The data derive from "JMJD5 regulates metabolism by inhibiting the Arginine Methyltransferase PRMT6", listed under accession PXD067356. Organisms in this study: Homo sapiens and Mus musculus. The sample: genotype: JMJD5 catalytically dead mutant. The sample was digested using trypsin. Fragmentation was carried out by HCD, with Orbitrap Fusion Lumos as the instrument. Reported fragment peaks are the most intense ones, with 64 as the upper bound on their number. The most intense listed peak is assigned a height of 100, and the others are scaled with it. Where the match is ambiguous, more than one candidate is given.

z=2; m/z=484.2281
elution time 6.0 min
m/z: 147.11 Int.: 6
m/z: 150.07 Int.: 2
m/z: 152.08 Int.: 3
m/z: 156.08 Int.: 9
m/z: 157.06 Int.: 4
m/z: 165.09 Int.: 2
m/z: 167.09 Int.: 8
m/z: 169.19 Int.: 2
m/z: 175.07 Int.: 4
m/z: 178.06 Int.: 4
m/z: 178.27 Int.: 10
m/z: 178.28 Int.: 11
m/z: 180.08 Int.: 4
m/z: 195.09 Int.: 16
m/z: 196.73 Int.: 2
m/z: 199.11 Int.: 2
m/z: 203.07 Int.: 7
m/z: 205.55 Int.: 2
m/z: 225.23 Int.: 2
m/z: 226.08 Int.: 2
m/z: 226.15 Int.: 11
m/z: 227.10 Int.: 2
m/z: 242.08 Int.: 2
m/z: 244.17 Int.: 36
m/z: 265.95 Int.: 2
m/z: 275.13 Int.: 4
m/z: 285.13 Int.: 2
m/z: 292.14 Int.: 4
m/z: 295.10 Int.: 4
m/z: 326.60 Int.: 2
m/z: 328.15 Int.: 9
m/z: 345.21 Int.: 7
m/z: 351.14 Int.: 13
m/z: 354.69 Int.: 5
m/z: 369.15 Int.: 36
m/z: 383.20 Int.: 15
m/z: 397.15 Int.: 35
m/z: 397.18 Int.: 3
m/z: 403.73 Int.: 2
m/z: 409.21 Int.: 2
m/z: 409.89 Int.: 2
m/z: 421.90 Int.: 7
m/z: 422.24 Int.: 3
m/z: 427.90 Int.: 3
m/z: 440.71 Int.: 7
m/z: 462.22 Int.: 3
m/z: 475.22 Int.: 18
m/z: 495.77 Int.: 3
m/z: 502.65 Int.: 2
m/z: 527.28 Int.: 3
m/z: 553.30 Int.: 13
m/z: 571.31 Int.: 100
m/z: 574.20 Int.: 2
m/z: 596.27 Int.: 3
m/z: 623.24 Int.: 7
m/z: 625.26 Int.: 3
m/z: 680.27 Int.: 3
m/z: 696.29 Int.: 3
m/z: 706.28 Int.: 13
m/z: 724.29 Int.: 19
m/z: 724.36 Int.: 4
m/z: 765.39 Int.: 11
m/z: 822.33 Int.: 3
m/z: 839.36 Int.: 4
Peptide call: SDGHPETPK - 0.99
Formula: C40H62N12O16
Monoisotopic mass: 966.4407 Da
Matched intensity: 74%
Bond coverage: 7 of 8
Source protein: Nipped-B-like protein (NIPBL, Q6KC79)
Observed mass: 966.442 Da
Residues whose order the peaks leave open: P5-E6
Interpreted peaks:
147.11  y1
167.09  internal-GH-CO
175.07  a2
195.09  internal-GH
199.11  internal-TP
203.07  b2
226.15  y2-H2O
227.10  internal-PE
242.08  b3-H2O
244.17  y2
292.14  internal-GHP
328.15  internal-PET
345.21  y3
354.69  y6 2+
369.15  a4
383.20  y7 2+
397.15  b4
440.71  y8 2+
475.22  parent-H2O 2+
553.30  y5-H2O
571.31  y5
623.24  b6
696.29  a7
706.28  b7-H2O
724.29  b7
765.39  y7